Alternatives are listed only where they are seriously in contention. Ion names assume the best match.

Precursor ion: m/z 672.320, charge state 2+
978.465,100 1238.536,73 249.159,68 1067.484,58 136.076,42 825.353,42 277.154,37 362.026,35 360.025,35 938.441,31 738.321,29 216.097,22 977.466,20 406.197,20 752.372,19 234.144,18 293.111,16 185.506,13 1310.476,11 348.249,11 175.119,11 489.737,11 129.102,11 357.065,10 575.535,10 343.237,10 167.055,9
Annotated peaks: 129.102 = y1-H2O; 136.076 = Imm-Y; 234.144 = y2; 249.159 = a2; 277.154 = b2; 293.111 = int YE; 406.197 = b3; 738.321 = y7; 825.353 = y8; 938.441 = y9; 1067.484 = y10
Proposed sequence: IYELSSSNSESK
Probability: 90%
Mods: none
Formula: C56H90N14O24
Theoretical neutral mass: 1342.6252 Da
Explained intensity: 48%
Bonds covered: 5 of 11
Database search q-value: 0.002
Taxon: Flavobacterium johnsoniae
Neutral mass: 1342.625 Da
Termini: one end was not made by the enzyme
Order not fixed by the main ion series: I1-Y2, S6-E10, S11-K12

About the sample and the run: The origin of the sample is Flavobacterium johnsoniae. Sample conditions: strain: CJ1827 (streptomycin-resistant derivative of ATCC 17061); material: cell lysate; medium: Casitone Yeast Extract (CYE); extract: anti-GFP co-immunoprecipitation after DSSO cross-linking. Proteolysis: trypsin. Measured on Q Exactive Plus. Processing: isotope clusters collapsed and converted to charge 1; other peaks left as measured.